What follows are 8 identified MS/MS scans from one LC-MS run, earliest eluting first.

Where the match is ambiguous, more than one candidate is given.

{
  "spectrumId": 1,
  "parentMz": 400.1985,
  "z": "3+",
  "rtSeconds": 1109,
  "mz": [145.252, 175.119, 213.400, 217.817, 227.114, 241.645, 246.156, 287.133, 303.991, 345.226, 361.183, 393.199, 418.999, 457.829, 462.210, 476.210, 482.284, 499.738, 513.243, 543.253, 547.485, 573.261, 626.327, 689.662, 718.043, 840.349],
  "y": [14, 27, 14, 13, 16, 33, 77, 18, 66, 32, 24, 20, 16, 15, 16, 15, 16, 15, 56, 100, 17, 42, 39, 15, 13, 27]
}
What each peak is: 175.12 [y_1 +R] | 246.16 [y_2 +A] | 361.18 [y_3 +D] | 476.21 [y_4 +D] | 573.26 [y_5 +P] | 287.13 [y_5++] | 499.74 [y_9++] | 543.25 [y_10++ +S] | 626.33 [b_6]
Top candidate: ISRPGDPDDAR (secure)
Precursor mass error: -0.1 ppm; Neutral mass: 1197.574 Da

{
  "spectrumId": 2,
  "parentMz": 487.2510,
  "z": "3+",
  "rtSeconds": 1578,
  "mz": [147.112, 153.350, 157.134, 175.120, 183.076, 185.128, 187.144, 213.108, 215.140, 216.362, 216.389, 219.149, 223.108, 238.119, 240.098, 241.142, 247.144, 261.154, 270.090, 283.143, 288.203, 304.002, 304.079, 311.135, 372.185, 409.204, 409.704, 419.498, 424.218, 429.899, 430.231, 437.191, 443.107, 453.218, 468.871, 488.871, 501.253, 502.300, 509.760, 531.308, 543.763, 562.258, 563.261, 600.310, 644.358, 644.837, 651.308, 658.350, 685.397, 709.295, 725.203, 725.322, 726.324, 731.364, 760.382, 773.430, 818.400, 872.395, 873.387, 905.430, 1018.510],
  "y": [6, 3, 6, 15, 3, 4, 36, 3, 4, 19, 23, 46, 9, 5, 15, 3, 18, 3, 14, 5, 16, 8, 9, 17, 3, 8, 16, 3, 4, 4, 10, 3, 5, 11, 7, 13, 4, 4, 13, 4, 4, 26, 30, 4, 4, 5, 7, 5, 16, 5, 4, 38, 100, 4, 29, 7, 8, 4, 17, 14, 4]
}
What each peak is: 147.11 [y_1 +K] | 731.36 [y_7] | 818.40 [y_8 +S] | 409.70 [y_8++] | 905.43 [y_9 +S] | 453.22 [y_9++] | 1018.51 [y_10 +L] | 509.76 [y_10++] | 501.25 [y_10-NH3++] | 240.10 [b_2-H2O] | 311.14 [b_3-H2O] | 424.22 [b_4-H2O]
Top candidate: EQAILSSSSHSVSK (probable)
Precursor mass error: -0.2 ppm; Neutral mass: 1458.731 Da

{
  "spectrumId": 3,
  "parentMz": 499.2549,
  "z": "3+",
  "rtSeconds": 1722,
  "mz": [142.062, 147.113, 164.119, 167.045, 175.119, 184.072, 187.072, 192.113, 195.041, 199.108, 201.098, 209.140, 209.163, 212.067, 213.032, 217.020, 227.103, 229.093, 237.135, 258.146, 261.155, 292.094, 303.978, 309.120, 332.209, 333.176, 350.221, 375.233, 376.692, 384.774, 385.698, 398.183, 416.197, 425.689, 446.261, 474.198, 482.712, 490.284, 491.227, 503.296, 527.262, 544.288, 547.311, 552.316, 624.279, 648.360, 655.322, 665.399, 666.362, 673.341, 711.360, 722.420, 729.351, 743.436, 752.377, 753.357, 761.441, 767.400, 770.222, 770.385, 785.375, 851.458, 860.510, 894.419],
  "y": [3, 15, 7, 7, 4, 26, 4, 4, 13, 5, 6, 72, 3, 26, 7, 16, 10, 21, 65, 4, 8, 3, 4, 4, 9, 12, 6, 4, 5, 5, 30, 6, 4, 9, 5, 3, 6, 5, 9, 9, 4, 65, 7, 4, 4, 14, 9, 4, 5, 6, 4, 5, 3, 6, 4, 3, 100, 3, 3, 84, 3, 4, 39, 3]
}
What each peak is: 175.12 [y_1 +R] | 375.23 [y_3 +LS] | 503.30 [y_4 +Q] | 666.36 [y_5 +Y] | 767.40 [y_6 +T] | 729.35 [b_6]
Top candidate: ERVSEQTYQLSR (probable)
Precursor mass error: +0.1 ppm; Neutral mass: 1494.743 Da

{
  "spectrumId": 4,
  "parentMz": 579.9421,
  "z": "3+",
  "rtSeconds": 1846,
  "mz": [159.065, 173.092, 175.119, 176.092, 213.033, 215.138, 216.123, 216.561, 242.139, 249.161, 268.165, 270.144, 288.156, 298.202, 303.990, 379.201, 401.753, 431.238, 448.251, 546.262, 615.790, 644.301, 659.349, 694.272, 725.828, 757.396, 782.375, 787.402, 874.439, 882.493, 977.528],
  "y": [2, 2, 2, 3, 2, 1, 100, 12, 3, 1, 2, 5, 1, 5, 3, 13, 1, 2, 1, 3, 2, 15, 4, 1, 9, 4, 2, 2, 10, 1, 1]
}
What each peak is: 175.12 [y_1 +R] | 757.40 [y_6] | 379.20 [y_6++] | 615.79 [y_11++] | 644.30 [y_12++ +G] | 725.83 [y_13++ +Y] | 782.38 [y_14++ +L] | 288.16 [b_3 +SSL] | 270.14 [b_3-H2O]
Top candidate: SSLYGGATEDPEEARR (probable)
Precursor mass error: +4.5 ppm; Neutral mass: 1736.804 Da

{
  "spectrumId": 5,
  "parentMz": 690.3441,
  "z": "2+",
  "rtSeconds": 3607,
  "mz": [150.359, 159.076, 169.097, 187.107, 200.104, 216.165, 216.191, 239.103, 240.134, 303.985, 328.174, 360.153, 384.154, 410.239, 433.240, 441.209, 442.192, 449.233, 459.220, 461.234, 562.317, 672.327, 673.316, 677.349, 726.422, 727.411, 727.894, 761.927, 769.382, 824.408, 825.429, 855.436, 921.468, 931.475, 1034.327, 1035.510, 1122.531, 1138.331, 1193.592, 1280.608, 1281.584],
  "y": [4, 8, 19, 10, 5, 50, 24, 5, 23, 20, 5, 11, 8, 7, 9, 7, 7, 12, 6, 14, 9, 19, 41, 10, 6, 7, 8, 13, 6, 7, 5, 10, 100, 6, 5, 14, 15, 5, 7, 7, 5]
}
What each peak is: 449.23 [y_5] | 562.32 [y_6 +L] | 677.35 [y_7 +D] | 824.41 [y_8 +F] | 921.47 [y_9 +P] | 461.23 [y_9++] | 1035.51 [y_10 +N] | 1122.53 [y_11 +S] | 1193.59 [y_12 +A] | 1280.61 [y_13 +S] | 187.11 [b_2 +VS] | 459.22 [b_5 +ASN] | 169.10 [b_2-H2O] | 240.13 [b_3-H2O] | 441.21 [b_5-H2O] | 442.19 [b_5-NH3] | 159.08 [int SA] | 360.15 [int PFD]
Top candidate: VSASNPFDLSAGSK (secure)
Precursor mass error: +0.6 ppm; Neutral mass: 1378.674 Da

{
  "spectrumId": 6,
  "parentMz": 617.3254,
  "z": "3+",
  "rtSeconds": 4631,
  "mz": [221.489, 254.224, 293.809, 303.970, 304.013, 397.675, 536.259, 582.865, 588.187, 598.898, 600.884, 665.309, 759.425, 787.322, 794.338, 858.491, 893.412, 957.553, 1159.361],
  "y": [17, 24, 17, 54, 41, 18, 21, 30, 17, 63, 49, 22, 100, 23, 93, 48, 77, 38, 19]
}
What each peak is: 759.43 [y_7] | 858.49 [y_8 +V] | 957.55 [y_9 +V] | 536.26 [b_5] | 665.31 [b_6 +E] | 794.34 [b_7 +E] | 397.68 [b_7++] | 893.41 [b_8 +V]
Top candidate: NHVNAEEVVVGDLVEVK (probable)
Precursor mass error: -2.0 ppm; Neutral mass: 1848.954 Da

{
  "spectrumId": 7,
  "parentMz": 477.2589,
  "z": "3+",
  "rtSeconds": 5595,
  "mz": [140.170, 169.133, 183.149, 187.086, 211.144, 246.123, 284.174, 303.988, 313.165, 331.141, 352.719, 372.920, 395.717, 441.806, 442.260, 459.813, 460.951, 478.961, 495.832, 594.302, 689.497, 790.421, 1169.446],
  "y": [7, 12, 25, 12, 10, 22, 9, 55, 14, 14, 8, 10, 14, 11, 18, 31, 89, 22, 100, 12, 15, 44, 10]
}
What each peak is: 284.17 [y_2 +HK] | 594.30 [y_4 +FY] | 790.42 [y_6 +PV] | 395.72 [y_6++] | 331.14 [b_3 +SWG] | 246.12 [a_2]
Top candidate: SWGVPIPVFYHK (probable)
Precursor mass error: -0.4 ppm; Neutral mass: 1428.755 Da

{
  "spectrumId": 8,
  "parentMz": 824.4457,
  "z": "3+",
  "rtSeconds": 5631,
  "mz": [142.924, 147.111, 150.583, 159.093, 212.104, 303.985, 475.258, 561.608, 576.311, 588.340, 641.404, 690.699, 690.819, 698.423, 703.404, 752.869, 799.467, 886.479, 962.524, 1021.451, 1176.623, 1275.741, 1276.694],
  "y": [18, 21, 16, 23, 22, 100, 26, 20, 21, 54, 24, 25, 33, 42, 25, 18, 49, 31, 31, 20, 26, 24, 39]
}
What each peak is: 147.11 [y_1 +K] | 641.40 [y_6] | 698.42 [y_7 +G] | 799.47 [y_8 +T] | 962.52 [y_9 +Y] | 1176.62 [y_11 +DV] | 475.26 [b_4] | 588.34 [b_5 +L] | 886.48 [b_8 +PSN] | 212.10 [int NP]
Top candidate: IITM(+15.99)LPSNPNVVDVYTGPNGILK (probable)
Precursor mass error: +0.5 ppm; Neutral mass: 2470.315 Da

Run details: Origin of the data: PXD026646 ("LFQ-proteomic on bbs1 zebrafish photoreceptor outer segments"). organism=Danio rerio. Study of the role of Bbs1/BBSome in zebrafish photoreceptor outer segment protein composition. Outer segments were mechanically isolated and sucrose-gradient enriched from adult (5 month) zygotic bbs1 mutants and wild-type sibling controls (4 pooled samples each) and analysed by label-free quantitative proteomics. Sample conditions: material: photoreceptor outer segments (retina); genotype: wild type sibling; time: adult, 5 months; extract: sucrose gradient enriched outer segments. Digestion: trypsin. Note that the data were acquired on Q Exactive HF with HCD fragmentation.